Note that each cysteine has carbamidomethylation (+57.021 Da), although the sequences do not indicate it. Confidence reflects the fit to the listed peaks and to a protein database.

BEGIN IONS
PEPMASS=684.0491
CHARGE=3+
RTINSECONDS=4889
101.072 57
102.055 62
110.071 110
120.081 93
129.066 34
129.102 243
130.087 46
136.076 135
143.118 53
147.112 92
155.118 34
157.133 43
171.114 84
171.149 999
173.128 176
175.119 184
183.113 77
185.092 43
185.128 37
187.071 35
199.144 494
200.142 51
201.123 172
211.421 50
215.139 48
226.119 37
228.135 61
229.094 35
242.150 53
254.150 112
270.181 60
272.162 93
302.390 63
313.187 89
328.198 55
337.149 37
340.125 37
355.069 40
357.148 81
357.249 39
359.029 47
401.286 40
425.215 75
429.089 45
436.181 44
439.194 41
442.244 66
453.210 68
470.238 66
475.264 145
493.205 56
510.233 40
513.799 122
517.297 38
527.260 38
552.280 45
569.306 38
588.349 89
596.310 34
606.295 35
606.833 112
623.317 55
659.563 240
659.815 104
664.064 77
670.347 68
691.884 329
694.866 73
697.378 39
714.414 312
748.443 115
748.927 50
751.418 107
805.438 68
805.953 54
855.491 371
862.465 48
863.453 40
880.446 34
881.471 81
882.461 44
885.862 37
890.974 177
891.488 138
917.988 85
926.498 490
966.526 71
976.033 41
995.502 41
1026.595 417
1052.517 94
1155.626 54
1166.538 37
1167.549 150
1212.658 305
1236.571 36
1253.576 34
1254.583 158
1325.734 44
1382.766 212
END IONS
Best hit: VVAGNNIGIGEPSKPSELLR
Assignment confidence: 99%
Formula: C89H152N26O29
Theoretical neutral mass: 2049.1219 Da
Intensity explained: 53%
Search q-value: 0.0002
Fragment ions: internal AG-CO = 101.07; imm(E) = 102.06; internal AG = 129.07; internal VA-CO = 143.12; internal VA = 171.11; a2 = 171.15; y1 = 175.12; internal PS = 185.09; internal GE = 187.07; b2 = 199.14; internal NI-CO = 200.14; internal NI = 228.14; internal NN = 229.09; b3 = 270.18; internal PSK = 313.19; internal AGNN = 357.15; y3 = 401.29; y9++ = 513.80; y11++ = 606.83; y13++ = 691.88; y6-NH3 = 697.38; y6 = 714.41; y15++ = 805.44; y15++ isotope = 805.95; y16++ = 862.47; y17-NH3++ = 882.46; y17++ = 890.97; y17++ isotope = 891.49; y18-NH3++ = 917.99; y18++ = 926.50; y19++ = 976.03; y9 = 1026.60; y10 = 1155.63; y11 = 1212.66; y12 = 1325.73; y13 = 1382.77

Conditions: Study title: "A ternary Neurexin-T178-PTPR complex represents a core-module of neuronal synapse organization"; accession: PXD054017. Species in the dataset: Mus musculus and Rattus norvegicus. Proteins were subjected to digestion with trypsin. Fragmentation mode: HCD.